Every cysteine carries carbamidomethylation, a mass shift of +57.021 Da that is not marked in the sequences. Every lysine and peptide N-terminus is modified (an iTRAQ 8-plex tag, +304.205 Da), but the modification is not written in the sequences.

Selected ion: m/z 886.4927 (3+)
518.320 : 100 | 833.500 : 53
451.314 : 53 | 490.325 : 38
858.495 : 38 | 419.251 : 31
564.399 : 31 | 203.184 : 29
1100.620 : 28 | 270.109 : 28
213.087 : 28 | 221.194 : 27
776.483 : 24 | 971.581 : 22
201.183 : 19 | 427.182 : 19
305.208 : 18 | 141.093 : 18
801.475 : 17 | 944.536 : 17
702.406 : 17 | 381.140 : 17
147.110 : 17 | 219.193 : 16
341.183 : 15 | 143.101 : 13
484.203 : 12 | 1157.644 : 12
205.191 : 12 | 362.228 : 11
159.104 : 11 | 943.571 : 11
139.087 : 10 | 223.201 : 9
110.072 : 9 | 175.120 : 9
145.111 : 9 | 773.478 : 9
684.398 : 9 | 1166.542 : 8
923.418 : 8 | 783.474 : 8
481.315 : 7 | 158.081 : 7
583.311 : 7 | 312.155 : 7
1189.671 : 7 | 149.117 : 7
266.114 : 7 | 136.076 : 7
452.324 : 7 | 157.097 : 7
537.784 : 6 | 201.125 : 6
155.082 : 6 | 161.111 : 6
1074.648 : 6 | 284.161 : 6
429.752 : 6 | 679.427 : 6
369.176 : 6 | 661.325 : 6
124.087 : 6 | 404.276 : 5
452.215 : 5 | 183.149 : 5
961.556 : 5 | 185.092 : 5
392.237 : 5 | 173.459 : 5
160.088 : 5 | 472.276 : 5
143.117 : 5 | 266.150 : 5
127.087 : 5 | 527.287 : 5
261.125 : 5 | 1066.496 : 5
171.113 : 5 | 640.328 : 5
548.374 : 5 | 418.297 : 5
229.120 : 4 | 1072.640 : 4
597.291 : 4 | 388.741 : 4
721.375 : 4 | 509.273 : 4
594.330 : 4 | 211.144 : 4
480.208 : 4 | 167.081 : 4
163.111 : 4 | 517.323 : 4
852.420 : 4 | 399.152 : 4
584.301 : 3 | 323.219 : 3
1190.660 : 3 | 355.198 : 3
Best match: GGVPSVGLEGPDVDLQGPDLK (99%)
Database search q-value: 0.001
Stretches of unproven order: P4-S5, P11-V13
Interpreted peaks: 127.087 internal GP-CO; 143.117 internal GL-CO; 155.082 internal GP; 157.097 internal GV; 167.081 internal PS-H2O; 171.113 internal GL; 185.092 internal PS; 213.087 internal PD; 266.150 internal VPS-H2O; 270.109 internal GPD; 284.161 internal VPS; 312.155 internal PDV; 341.183 internal GVPS; 362.228 b1; 369.176 internal GPDV; 388.741 y4 2+; 399.152 internal EGPD; 419.251 b2; 427.182 internal PDVD; 451.314 y1; 472.276 y6-H2O 2+; 490.325 a3; 518.320 b3; 564.399 y2; 679.427 y3; 684.398 b5-H2O; 702.406 b5; 773.478 a6; 776.483 y4; 783.474 b6-H2O; 801.475 b6; 833.500 y5; 858.495 b7; 944.536 y6-NH3; 961.556 y6; 971.581 b8; 1074.648 y7; 1100.620 b9; 1157.644 b10; 1189.671 y8

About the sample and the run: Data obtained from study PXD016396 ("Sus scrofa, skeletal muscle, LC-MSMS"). Sample origin: Sus scrofa domesticus. Recorded for this sample: run type: fraction series; strain: Duroc x Landrace x Large White crossbred; material: longissimus dorsi skeletal muscle; multiplexed diets: control (1.31% lysine), lysine deficiency (0.83% lysine), lysine rescue, pooled reference; fraction: 12. Proteins were proteolysed with trypsin. Run on Orbitrap Fusion, fragmented with HCD.